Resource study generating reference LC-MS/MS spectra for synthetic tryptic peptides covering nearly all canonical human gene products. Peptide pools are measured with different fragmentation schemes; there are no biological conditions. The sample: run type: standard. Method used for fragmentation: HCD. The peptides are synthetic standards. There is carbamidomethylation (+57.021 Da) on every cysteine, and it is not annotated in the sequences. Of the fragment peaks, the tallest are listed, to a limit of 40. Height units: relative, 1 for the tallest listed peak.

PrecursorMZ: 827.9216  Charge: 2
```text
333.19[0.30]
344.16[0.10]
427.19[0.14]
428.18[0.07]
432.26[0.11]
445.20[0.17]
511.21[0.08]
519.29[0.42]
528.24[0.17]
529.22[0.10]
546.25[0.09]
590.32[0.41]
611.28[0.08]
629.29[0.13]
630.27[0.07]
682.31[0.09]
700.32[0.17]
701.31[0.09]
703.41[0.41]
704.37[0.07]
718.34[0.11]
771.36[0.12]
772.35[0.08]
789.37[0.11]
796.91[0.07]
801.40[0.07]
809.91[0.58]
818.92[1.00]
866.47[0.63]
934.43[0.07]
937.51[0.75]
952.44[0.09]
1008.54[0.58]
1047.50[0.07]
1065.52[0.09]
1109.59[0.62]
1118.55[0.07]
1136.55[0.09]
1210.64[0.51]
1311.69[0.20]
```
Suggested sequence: GTANTTTAAYLASVGTR (confident, 99%)
PTMs: none
Molecular formula: C69H115N21O26
Monoisotopic mass: 1653.8322 Da
Share of listed intensity explained: 89%
Observed mass: 1653.829 Da
Fragment matches: 333.19: y3, 432.26: y4, 519.29: y5, 590.32: y6, 703.41: y7, 866.47: y8, 937.51: y9, 1008.54: y10, 1109.59: y11, 1210.64: y12, 1311.69: y13, 344.16: b4, 445.20: b5, 546.25: b6, 718.34: b8, 789.37: b9, 952.44: b10, 1065.52: b11, 1136.55: b12, 704.37: y14-18^2, 427.19: b5-18, 428.18: b5-17, 528.24: b6-18, 529.22: b6-17, 629.29: b7-18, 630.27: b7-17, 700.32: b8-18, 701.31: b8-17, 771.36: b9-18, 772.35: b9-17, 934.43: b10-18, 1047.50: b11-18, 1118.55: b12-18, 818.92: prec-18^2